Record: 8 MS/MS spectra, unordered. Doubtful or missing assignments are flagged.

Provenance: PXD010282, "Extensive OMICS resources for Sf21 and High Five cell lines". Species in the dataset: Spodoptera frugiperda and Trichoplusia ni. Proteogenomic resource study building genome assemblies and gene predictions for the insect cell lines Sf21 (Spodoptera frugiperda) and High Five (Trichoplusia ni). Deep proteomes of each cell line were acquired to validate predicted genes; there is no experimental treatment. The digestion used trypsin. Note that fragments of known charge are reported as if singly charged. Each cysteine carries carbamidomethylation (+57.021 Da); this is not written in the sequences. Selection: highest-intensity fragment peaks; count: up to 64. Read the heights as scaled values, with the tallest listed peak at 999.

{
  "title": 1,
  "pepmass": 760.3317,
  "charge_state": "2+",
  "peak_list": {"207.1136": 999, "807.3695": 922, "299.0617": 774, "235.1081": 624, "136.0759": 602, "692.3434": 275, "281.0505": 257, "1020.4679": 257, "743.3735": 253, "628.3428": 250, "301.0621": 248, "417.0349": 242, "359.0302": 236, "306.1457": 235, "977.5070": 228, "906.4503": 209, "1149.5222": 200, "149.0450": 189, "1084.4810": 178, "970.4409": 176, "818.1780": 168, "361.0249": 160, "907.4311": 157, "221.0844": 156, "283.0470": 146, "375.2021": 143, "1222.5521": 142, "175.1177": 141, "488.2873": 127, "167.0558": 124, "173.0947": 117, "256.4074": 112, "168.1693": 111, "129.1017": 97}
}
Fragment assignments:
  175.12 y_1 +R
  375.20 y_3 +AE
  488.29 y_4 +I
  692.34 y_6 +GM(ox)
  807.37 y_7 +D
  970.44 y_8 +Y
  1084.48 y_9 +N
  235.11 b_2 +AY
  306.15 b_3 +A
  628.34 y_6-CH4SO
  743.37 y_7-CH4SO
  1149.52 y_10-CH4SO
  207.11 a_2
  136.08 Imm-Y
Proposed peptide: AYAENYDGM(ox)IAER picked at isotope +1 (99%)
PTMs: oxidation on M9

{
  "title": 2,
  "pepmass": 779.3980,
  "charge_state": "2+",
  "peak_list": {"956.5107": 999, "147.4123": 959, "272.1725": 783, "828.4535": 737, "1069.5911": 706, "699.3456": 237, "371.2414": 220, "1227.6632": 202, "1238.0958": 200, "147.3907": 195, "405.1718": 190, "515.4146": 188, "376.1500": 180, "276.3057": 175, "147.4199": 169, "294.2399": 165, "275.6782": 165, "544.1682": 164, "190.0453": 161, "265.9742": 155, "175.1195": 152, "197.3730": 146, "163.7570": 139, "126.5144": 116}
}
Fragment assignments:
  175.12 y_1 +R
  272.17 y_2 +P
  371.24 y_3 +V
  828.45 y_7
  956.51 y_8 +Q
  1069.59 y_9 +L
  1227.66 y_11 +GT
Proposed peptide: AN(deam)GSGTLQTENIVPR (90%)
PTMs: deamidation on N2

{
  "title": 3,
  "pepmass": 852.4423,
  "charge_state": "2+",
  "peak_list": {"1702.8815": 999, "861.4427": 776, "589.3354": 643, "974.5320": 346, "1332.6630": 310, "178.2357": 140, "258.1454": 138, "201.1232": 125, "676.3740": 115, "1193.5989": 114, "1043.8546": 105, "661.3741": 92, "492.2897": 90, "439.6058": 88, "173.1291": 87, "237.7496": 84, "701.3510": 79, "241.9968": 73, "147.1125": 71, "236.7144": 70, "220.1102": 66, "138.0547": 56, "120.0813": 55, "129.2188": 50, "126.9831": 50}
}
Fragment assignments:
  147.11 y_1 +K
  492.29 y_4 +PTF
  589.34 y_5 +P
  676.37 y_6 +S
  861.44 y_8 +GQ
  974.53 y_9 +L
  1332.66 y_12 +DGW
  201.12 b_2 +SL
  258.15 b_3 +G
  1193.60 b_12-H2O
  173.13 a_2
  1702.88 parent
  120.08 Imm-F
Proposed peptide: SLGLDGWLGQSPPTFK picked at isotope +1 (99%)
PTMs: none

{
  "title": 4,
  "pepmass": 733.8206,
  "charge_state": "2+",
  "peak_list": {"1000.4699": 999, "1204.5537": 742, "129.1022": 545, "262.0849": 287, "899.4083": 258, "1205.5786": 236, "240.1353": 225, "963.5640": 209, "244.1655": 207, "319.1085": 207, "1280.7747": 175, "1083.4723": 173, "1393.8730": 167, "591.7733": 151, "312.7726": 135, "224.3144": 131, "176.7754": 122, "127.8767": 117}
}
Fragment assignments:
  899.41 y_8
  1000.47 y_9 +T
  1204.55 y_11 +GF
  262.08 b_2 +NM(ox)
  319.11 b_3 +G
Proposed peptide: NM(ox)GFTGGVCVHDR picked at isotope +1 (85%)
PTMs: oxidation on M2

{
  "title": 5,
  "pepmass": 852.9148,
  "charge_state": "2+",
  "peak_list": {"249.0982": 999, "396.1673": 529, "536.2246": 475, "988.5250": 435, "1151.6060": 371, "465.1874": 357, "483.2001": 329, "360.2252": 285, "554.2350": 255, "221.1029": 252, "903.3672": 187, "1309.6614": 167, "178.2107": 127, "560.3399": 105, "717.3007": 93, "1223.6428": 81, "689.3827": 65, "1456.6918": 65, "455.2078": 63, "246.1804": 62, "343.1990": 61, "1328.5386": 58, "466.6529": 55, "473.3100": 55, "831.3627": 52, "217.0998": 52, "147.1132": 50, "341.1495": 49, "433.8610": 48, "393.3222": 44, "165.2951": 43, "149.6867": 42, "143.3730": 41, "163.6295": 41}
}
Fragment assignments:
  147.11 y_1 +K
  246.18 y_2 +V
  360.23 y_3 +N
  473.31 y_4 +I
  560.34 y_5 +S
  689.38 y_6 +E
  988.53 y_9 +GEI
  1151.61 y_10 +Y
  1309.66 y_12 +SA
  249.10 b_2 +(pyro)-EH
  396.17 b_3 +F
  483.20 b_4 +S
  554.24 b_5 +A
  717.30 b_6 +Y
  903.37 b_8 +GE
  343.20 y_3-NH3
  465.19 b_4-H2O
  536.22 b_5-H2O
  221.10 a_2
  455.21 a_4
Proposed peptide: (pyro)-EHFSAYGEIESINVK (75%)

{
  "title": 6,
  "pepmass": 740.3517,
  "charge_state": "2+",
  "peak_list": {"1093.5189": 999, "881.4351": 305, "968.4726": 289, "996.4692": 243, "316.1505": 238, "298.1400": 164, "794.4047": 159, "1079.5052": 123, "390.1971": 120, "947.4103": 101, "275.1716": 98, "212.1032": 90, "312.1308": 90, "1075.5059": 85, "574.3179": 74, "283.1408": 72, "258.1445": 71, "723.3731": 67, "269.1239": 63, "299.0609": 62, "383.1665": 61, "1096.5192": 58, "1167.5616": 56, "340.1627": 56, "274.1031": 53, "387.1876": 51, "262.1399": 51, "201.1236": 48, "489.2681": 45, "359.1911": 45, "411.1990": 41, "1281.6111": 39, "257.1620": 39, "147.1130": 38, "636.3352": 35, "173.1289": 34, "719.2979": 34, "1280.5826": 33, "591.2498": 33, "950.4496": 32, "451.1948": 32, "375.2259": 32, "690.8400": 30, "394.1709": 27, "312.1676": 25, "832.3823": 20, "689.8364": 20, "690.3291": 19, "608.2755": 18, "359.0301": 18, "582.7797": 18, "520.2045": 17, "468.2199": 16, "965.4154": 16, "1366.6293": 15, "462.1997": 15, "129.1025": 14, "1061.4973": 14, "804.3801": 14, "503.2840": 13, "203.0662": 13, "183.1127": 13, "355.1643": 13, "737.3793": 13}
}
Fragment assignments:
  147.11 y_1 +K
  262.14 y_2 +D
  375.23 y_3 +L
  503.28 y_4 +Q
  574.32 y_5 +A
  737.38 y_6 +Y
  794.40 y_7 +G
  881.44 y_8 +S
  996.47 y_9 +N(deam)
  1093.52 y_10 +P
  582.78 y_11^2 +A
  1366.63 y_13 +SD
  201.12 b_2 +LS
  316.15 b_3 +D
  387.19 b_4 +A
  129.10 y_1-H2O
  1075.51 y_10-H2O
  183.11 b_2-H2O
  298.14 b_3-H2O
  173.13 a_2
  359.19 a_4
  203.07 internal-SD
  274.10 internal-SDA
  520.20 internal-PN(deam)SGY
Proposed peptide: LSDAPN(deam)SGYAQLDK (99%)
PTMs: deamidation on N6

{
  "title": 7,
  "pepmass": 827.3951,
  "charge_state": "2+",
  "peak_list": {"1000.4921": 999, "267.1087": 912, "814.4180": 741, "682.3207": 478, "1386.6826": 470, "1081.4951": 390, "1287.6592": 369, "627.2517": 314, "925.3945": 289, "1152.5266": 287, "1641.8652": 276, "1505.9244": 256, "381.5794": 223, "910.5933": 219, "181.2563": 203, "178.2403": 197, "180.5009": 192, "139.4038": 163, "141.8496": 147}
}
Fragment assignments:
  814.42 y_8
  1000.49 y_9 +W
  1386.68 y_13
  267.11 b_2 +EH
Proposed peptide: EHTDAVWSLSSAHGR picked at isotope +1 (60%)

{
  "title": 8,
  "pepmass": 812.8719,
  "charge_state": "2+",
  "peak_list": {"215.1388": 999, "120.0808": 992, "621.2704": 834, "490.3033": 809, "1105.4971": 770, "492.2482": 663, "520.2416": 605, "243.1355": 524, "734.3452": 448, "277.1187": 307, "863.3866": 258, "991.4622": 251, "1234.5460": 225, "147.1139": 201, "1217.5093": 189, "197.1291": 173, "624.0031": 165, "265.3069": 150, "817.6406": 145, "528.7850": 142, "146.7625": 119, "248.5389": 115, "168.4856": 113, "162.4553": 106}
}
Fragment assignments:
  147.11 y_1 +K
  621.27 y_5
  734.35 y_6 +I
  863.39 y_7 +E
  991.46 y_8 +Q
  1105.50 y_9 +N
  1234.55 y_10 +E
  243.14 b_2 +EL
  1217.51 y_10-NH3
  215.14 a_2
  277.12 internal-FE
  120.08 Imm-F
Proposed peptide: ELFENQEICQDAK picked at isotope +1 (50%); ELFENQELCQDAK picked at isotope +1 (50%)
The I/L forms fit the peaks equally well.